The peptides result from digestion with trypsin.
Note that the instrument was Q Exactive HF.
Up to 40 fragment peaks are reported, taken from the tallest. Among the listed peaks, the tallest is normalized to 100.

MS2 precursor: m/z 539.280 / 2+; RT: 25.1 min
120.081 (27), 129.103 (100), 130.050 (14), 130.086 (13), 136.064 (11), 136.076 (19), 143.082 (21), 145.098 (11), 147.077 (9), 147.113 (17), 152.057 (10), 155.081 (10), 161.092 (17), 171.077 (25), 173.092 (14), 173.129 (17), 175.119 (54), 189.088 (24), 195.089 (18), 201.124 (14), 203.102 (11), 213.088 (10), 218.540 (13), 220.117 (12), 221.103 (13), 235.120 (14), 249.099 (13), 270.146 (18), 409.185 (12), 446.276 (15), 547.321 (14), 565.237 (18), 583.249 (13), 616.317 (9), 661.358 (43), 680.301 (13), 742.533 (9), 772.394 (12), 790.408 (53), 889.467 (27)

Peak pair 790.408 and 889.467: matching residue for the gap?
The gap equals 99.059 and corresponds to valine (V), which has a residue mass of 99.068.

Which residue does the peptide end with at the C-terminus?
Arginine (R).

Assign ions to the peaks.
a2 at 161.092; b2-H2O at 171.077; y1 at 175.119; b2 at 189.088; b3-H2O at 270.146; y4 at 446.276; y5 at 547.321; y6 at 661.358; y7-H2O at 772.394; y7 at 790.408; y8 at 889.467

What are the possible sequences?
STVENTSIAR (99%)

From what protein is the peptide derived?
Uncharacterized protein (ALT_3631, A0AAN4PL26, Aspergillus lentulus), residues 37 to 46; the same sequence is also encoded elsewhere (other genes: 2).